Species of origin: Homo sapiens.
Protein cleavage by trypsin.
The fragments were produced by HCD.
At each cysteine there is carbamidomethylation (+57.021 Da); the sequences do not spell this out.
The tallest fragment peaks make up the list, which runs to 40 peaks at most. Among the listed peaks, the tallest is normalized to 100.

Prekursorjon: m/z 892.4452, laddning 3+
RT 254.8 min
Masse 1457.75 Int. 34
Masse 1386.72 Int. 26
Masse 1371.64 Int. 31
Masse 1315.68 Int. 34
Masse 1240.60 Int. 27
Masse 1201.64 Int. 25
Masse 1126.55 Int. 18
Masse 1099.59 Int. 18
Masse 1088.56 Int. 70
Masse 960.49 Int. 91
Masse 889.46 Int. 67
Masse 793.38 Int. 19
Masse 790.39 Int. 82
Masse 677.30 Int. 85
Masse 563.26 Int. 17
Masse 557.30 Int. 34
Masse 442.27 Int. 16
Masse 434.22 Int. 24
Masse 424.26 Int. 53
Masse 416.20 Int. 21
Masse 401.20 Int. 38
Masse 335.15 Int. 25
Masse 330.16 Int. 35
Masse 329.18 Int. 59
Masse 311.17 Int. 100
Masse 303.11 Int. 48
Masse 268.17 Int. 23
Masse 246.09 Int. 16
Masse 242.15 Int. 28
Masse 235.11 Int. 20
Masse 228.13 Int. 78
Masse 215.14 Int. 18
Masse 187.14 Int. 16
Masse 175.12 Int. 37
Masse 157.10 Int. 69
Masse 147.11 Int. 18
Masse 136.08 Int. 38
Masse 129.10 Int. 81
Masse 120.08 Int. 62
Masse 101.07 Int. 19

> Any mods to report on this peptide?
Yes (carbamylation on the N-terminus).

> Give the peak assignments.
m/z 101.07: Imm-Q
m/z 129.10: a1+
m/z 157.10: b1+
m/z 175.12: y1+
m/z 187.14: internal TL-CO
m/z 215.14: internal TL
m/z 228.13: b2+
m/z 242.15: internal QI
m/z 311.17: b3-H2O+
m/z 329.18: b3+
m/z 330.16: internal TLD
m/z 335.15: y2+
m/z 401.20: internal ATLD
m/z 424.26: b4-H2O+
m/z 434.22: y3+
m/z 442.27: b4+
m/z 557.30: b5+
m/z 563.26: y4+
m/z 677.30: y5+
m/z 790.39: y6+
m/z 889.46: y7+
m/z 960.49: y8+
m/z 1088.56: y9+
m/z 1201.64: y10+
m/z 1315.68: y11+
m/z 1386.72: y12+
m/z 1457.75: y13+

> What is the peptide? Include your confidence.
(carb)-IATLDMSSDQIAANLQAVINEVCR [99%]

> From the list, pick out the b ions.
b1, b2, b3, b4 and b5.

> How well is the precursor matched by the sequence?
By calculation the m/z is 892.4424, which means an error of +3.1 ppm.